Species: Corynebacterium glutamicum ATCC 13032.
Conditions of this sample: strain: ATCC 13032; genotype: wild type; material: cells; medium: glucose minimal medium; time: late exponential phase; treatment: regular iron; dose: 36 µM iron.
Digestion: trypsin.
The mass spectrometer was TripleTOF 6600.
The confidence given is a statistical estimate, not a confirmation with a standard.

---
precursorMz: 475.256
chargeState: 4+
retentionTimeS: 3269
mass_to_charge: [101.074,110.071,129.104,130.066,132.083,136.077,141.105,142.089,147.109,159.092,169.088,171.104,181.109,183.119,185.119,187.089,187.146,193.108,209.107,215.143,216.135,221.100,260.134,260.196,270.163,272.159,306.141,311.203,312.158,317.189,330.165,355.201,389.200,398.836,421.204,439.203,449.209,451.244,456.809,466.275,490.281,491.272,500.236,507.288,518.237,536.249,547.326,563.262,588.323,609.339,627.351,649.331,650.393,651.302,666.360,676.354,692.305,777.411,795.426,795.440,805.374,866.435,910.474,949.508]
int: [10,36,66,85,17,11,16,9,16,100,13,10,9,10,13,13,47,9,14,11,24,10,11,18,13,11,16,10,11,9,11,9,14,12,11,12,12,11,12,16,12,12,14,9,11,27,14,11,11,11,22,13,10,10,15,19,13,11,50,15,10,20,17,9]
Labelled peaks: {"imm(W)": 159.092, "y1-H2O+": 129.104, "imm(H)": 110.071, "internal PAHTE": 536.249, "b2+": 216.135, "y5+": 627.351, "y2+": 260.196, "y8+": 910.474, "y7+": 795.440, "internal PAHTEI": 649.331, "y4+": 490.281, "internal TLD": 330.165, "y5-H2O+": 609.339, "internal TLD-H2O": 312.158, "b6+": 588.323, "y7-H2O+": 777.411, "b3-H2O+": 311.203, "parent++": 949.508}
ID: SKLTGTWTLDPAHTEIK
Confidence in the match: 0.90
Modifications: none; Monoisotopic mass: 1896.9945 Da; Bonds covered: 7 of 16; Neutral mass: 1896.995 Da; Order not shown by the fragments: S1-K2, L3-T6, W7-L9, P11-A12, T14-E15, I16-K17